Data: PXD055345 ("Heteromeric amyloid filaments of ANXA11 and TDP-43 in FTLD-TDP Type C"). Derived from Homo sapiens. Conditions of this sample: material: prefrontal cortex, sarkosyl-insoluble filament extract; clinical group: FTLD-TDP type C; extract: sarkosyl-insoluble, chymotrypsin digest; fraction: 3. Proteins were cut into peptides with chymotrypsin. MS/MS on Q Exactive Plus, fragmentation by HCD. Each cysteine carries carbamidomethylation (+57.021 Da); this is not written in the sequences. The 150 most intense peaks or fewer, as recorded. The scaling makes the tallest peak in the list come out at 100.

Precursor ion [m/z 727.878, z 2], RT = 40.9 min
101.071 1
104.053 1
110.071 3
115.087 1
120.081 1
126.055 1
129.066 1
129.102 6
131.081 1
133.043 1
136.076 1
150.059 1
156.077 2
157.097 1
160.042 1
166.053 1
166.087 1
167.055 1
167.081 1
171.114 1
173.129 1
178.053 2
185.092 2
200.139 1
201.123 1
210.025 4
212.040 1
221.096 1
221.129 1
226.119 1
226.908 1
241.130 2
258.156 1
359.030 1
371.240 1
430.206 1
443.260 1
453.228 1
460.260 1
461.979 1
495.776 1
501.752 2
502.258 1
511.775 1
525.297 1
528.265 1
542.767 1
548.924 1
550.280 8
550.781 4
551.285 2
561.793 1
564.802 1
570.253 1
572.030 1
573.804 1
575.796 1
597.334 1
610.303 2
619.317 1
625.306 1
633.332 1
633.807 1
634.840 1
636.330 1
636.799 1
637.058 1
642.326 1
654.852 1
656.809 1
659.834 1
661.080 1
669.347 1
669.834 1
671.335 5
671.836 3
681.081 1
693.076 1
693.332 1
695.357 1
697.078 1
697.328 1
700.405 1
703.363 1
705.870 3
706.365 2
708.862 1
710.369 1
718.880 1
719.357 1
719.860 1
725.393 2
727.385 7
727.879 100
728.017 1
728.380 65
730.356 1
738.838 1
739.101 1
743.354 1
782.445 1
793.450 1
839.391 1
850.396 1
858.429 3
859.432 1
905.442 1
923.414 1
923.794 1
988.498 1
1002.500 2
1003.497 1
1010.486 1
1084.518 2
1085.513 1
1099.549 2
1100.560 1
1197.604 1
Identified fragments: 858.429 y9 | 1084.518 y11 | 542.767 y11++ | 1197.604 y12 | 258.156 b2 | 371.240 b3 | 597.334 b5 | 725.393 b7 | 525.297 b10++ | 171.114 y2-H2O | 241.130 b2-NH3 | 625.306 b12-NH3++ | 718.880 parent-H2O++ | 727.879 parent++ | 133.043 imm. C(cam) | 728.380 parent++ isotope | 859.432 y9 isotope | 1085.513 y11 isotope
What it could be:
1. TRLPEGAPARGCGL | 0.90
Chemical formula: C60H103N21O19S | Theoretical neutral mass: 1453.7460 Da | Matched intensity: 60% | Protein: Kelch repeat and BTB domain-containing protein 11 (KBTBD11, O94819) | Location: 341-354 | Organism: Homo sapiens | Measured neutral mass: 1453.741 Da